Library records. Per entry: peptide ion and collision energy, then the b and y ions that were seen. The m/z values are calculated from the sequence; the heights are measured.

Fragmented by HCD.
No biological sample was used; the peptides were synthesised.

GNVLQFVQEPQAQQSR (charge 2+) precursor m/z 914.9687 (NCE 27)
172.072; I=13 <b2> / 175.119; I=3 <y1> / 262.151; I=6 <y2> / 271.140; I=44 <b3> / 384.224; I=14 <b4>
390.210; I=10 <y3> / 512.283; I=9 <b5> / 518.268; I=9 <y4> / 536.263; I=1 <y9 2+> / 589.305; I=9 <y5>
659.351; I=16 <b6> / 717.364; I=2 <y6> / 723.360; I=5 <y12 2+> / 758.420; I=13 <b7> / 779.902; I=3 <y13 2+>
814.417; I=100 <y7> / 829.436; I=1 <y14 2+> / 886.478; I=5 <b8> / 943.459; I=43 <y8> / 1015.521; I=13 <b9>
1071.518; I=72 <y9> / 1170.586; I=48 <y10> / 1311.669; I=1 <b12> / 1317.655; I=55 <y11> / 1439.728; I=1 <b13>
1445.713; I=28 <y12> / 1558.797; I=5 <y13>

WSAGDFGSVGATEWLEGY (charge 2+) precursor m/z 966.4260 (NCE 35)
182.081; I=100 <y1> / 239.103; I=48 <y2> / 274.119; I=13 <b2> / 345.156; I=5 <b3> / 368.145; I=13 <y3>
481.229; I=8 <y4> / 517.204; I=16 <b5> / 664.273; I=9 <b6> / 667.309; I=10 <y5> / 808.326; I=9 <b8>
907.394; I=10 <b9> / 1035.453; I=8 <b11> / 1265.543; I=22 <b13>

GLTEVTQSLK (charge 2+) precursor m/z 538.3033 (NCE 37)
147.113; I=39 <y1> / 171.113; I=72 <b2> / 260.197; I=21 <y2> / 272.160; I=25 <b3> / 288.671; I=3 <y5 2+>
338.205; I=1 <y6 2+> / 347.229; I=64 <y3> / 401.203; I=4 <b4> / 402.727; I=1 <y7 2+> / 453.251; I=1 <y8 2+>
475.287; I=24 <y4> / 576.335; I=100 <y5> / 675.404; I=96 <y6> / 804.446; I=40 <y7> / 905.494; I=39 <y8>

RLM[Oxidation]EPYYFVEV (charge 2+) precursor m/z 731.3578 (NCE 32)
118.086; I=6 <y1> / 247.129; I=9 <y2> / 322.165; I=4 <b5 2+> / 346.197; I=4 <y3> / 403.697; I=4 <b6 2+>
485.229; I=8 <b7 2+> / 546.270; I=11 <b4> / 558.763; I=14 <b8 2+> / 643.323; I=7 <b5> / 806.387; I=62 <b6>
969.450; I=100 <b7> / 1116.518; I=77 <b8> / 1215.587; I=23 <b9> / 1344.629; I=5 <b10>

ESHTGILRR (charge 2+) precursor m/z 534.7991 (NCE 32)
175.119; I=98 <y1> / 354.141; I=17 <b3> / 426.762; I=42 <y7 2+> / 455.188; I=9 <b4> / 470.278; I=100 <y8 2+>
614.410; I=23 <y5> / 625.294; I=11 <b6> / 715.457; I=28 <y6> / 738.378; I=7 <b7> / 894.479; I=33 <b8>

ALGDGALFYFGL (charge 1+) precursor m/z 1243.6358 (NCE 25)
242.150; I=9 <b3> / 336.192; I=19 <y3> / 357.177; I=8 <b4> / 414.198; I=19 <b5> / 485.235; I=40 <b6>
499.255; I=11 <y4> / 598.320; I=52 <b7> / 646.324; I=23 <y5> / 745.388; I=100 <b8> / 759.408; I=20 <y6>
887.466; I=9 <y8> / 908.451; I=98 <b9> / 1055.520; I=64 <b10> / 1059.515; I=22 <y10> / 1112.541; I=33 <b11>

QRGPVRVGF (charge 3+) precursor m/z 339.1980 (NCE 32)
143.087; I=5 <b2 2+> / 166.086; I=91 <y1> / 171.598; I=6 <b3 2+> / 220.124; I=3 <b4 2+> / 223.108; I=40 <y2>
285.167; I=10 <b2> / 322.176; I=5 <y3> / 337.703; I=10 <y6 2+> / 342.188; I=46 <b3> / 347.709; I=54 <b6 2+>
366.214; I=5 <y7 2+> / 425.754; I=29 <b8 2+> / 444.264; I=18 <y8 2+> / 478.277; I=100 <y4> / 538.310; I=30 <b5>
577.346; I=57 <y5> / 674.398; I=14 <y6> / 731.420; I=39 <y7>

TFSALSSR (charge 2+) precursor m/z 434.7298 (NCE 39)
175.119; I=69 <y1> / 249.123; I=13 <b2> / 262.151; I=7 <y2> / 349.183; I=16 <y3> / 462.267; I=20 <y4>
533.304; I=21 <y5> / 620.336; I=100 <y6> / 767.405; I=4 <y7>